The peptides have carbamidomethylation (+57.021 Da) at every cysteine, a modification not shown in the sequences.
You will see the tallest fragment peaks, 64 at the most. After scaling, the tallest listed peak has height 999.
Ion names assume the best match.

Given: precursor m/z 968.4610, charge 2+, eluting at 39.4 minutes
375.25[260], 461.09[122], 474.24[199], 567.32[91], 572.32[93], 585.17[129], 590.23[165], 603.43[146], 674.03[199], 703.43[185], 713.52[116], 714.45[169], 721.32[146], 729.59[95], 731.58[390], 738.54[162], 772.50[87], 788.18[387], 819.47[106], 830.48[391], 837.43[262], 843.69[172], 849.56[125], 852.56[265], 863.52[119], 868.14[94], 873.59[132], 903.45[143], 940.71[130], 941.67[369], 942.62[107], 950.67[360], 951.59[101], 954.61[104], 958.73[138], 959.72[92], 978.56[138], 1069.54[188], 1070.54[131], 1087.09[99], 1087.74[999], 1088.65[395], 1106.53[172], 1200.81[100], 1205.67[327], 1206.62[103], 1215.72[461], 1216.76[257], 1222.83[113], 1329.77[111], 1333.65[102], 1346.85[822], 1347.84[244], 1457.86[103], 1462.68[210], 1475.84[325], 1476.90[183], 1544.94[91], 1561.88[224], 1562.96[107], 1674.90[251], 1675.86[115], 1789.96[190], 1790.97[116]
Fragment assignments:
375.25: y3 +LDK
474.24: y4 +V
603.43: y5 +E
731.58: y6 +Q
830.48: y7 +V
958.73: y8 +Q
1087.74: y9 +E
1215.72: y10 +K
1346.85: y11 +M
674.03: y11²⁺
1475.84: y12 +E
738.54: y12²⁺
788.18: y13²⁺ +V
852.56: y14²⁺ +E
461.09: b4
590.23: b5 +E
721.32: b6 +M
849.56: b7 +K
978.56: b8 +E
1106.53: b9 +Q
1205.67: b10 +V
1333.65: b11 +Q
1462.68: b12 +E
1561.88: b13 +V
1674.90: b14 +L
1789.96: b15 +D
713.52: y6-H2O
714.45: y6-NH3
1069.54: y9-H2O
1329.77: y11-NH3
1457.86: y12-H2O
572.32: b5-H2O
703.43: b6-H2O
1070.54: y9-H2O iso1
1088.65: y9 iso1
1206.62: b10 iso1
1216.76: y10 iso1
1347.84: y11 iso1
1476.90: y12 iso1
1562.96: b13 iso1
1675.86: b14 iso1
1790.97: b15 iso1
Peptide call: MTEVEMKEQVQEVLDK
Estimated confidence: 0.90
Modified residues: none
Formula: C81H138N20O30S2
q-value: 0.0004

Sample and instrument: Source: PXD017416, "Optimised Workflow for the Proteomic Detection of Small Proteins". Sampled organism(s): Bacillus subtilis subsp. subtilis str. 168. Digested with trypsin. Precursor fragmentation: CID. Expect fragment mass errors of up to 0.5 m/z.